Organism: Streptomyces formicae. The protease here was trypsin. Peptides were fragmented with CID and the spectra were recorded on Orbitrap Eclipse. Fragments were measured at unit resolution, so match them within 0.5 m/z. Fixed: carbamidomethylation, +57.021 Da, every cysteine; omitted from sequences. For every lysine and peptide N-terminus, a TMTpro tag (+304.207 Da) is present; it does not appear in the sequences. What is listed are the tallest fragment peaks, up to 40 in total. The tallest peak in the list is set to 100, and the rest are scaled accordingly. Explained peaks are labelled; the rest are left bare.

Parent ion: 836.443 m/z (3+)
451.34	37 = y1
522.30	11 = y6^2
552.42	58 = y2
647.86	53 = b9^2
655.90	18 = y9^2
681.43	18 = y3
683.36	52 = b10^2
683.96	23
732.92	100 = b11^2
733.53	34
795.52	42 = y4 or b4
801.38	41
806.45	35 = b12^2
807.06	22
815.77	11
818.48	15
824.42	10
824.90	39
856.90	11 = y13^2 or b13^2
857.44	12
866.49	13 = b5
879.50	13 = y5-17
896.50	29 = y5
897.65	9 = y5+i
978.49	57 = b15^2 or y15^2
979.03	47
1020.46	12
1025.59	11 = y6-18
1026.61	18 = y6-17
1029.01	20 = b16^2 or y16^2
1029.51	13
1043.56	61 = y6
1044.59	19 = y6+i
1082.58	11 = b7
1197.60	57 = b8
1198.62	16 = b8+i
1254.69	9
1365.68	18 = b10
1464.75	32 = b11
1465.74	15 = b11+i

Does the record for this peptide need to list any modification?
Nope.

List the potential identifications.
FTIEATDDPAVFTNETK - 99%

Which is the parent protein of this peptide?
Cytochrome (KY5_7053c, A0A291QK38), residues 50 to 66.

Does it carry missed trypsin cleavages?
No missed cleavages.

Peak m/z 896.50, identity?
The identity of the m/z 896.50 peak is y5: the last 5 residues (TNETK), charge 1+.